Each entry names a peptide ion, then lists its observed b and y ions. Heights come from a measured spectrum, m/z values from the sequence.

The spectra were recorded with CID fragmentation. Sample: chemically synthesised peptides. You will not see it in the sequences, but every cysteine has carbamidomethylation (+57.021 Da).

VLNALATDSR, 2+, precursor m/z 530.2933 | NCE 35
213.160/150 (b2)
262.151/220 (y2)
327.203/160 (b3)
367.196/20 (y7^2)
377.178/150 (y3)
398.240/350 (b4)
424.217/90 (y8^2)
478.226/470 (y4)
480.759/50 (y9^2)
511.324/390 (b5)
549.263/999 (y5)
582.361/240 (b6)
662.347/599 (y6)
683.409/50 (b7)
733.384/220 (y7)
798.436/100 (b8)
847.427/709 (y8)
885.468/10 (b9)
960.511/20 (y9)

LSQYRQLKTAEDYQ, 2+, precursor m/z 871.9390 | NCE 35
310.140/100 (y2)
425.167/20 (y3)
492.245/10 (b4)
509.296/40 (b8^2)
554.209/30 (y4)
559.819/50 (b9^2)
595.338/40 (b10^2)
625.246/70 (y5)
626.320/10 (y10^2)
648.346/130 (b5)
659.859/130 (b11^2)
707.852/20 (y11^2)
717.373/999 (b12^2)
726.294/140 (y6)
771.881/50 (y12^2)
776.405/220 (b6)
798.904/440 (b13^2)
815.397/60 (y13^2)
854.389/310 (y7)
889.489/599 (b7)
967.473/60 (y8)
1017.584/779 (b8)
1095.532/20 (y9)
1118.632/170 (b9)
1189.669/210 (b10)
1251.633/30 (y10)
1318.711/120 (b11)
1414.696/20 (y11)
1433.738/220 (b12)
1596.802/20 (b13)

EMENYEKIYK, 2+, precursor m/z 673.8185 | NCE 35
261.090/440 (b2)
310.176/440 (y2)
340.703/40 (y5^2)
390.133/90 (b3)
422.234/60 (y6^2)
423.260/310 (y3)
479.256/320 (y7^2)
504.176/100 (b4)
519.234/120 (b8^2)
543.777/290 (y8^2)
551.355/60 (y4)
600.766/70 (b9^2)
609.297/230 (y9^2)
667.239/50 (b5)
680.398/10 (y5)
796.282/50 (b6)
843.461/40 (y6)
924.377/80 (b7)
957.504/669 (y7)
1037.461/100 (b8)
1086.547/999 (y8)
1200.524/200 (b9)
1217.587/10 (y9)